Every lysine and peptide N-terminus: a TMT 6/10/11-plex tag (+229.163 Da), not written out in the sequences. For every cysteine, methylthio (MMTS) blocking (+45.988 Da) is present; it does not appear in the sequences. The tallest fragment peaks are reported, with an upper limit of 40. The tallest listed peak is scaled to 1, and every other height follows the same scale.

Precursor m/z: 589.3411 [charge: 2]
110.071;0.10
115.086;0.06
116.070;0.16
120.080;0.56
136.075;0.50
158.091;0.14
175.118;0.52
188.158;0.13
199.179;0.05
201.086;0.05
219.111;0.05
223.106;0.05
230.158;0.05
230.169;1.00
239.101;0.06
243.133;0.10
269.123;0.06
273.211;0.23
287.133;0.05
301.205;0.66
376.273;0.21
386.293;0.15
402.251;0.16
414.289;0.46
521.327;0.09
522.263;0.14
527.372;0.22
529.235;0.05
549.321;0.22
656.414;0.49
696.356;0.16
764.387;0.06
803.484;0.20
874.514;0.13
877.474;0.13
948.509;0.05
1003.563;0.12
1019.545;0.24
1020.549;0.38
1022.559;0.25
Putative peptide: AILEFAER [high, 99%]
Mods: only the fixed ones
Chemical formula: C51[13C]4H89N12[15N]O15
Calculated monoisotopic mass: 1176.6706 Da
Error: -2.5 ppm
Share of listed intensity explained: 64%
Backbone bonds with an ion: 7 of 7
Stretches of unproven order: none
Fragment ions: 230.17 = whole tag, 301.21 = b1, 120.08 = immonium F, 175.12 = y1, 656.41 = b4, 414.29 = b2, 273.21 = a1, 527.37 = b3, 803.48 = b5, 386.29 = a2, 522.26 = y4, 158.09 = y1-NH3, 877.47 = y7, 874.51 = b6, 1003.56 = b7, 243.13 = internal LE, 764.39 = y6, 201.09 = internal AE, 219.11 = internal FA, 287.13 = y2-NH3

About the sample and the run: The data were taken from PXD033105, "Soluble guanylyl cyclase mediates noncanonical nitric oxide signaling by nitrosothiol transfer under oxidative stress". Species listed for the study: Mus musculus and Rattus norvegicus. The digestion used trypsin. Mass spectrometer: Q Exactive HF.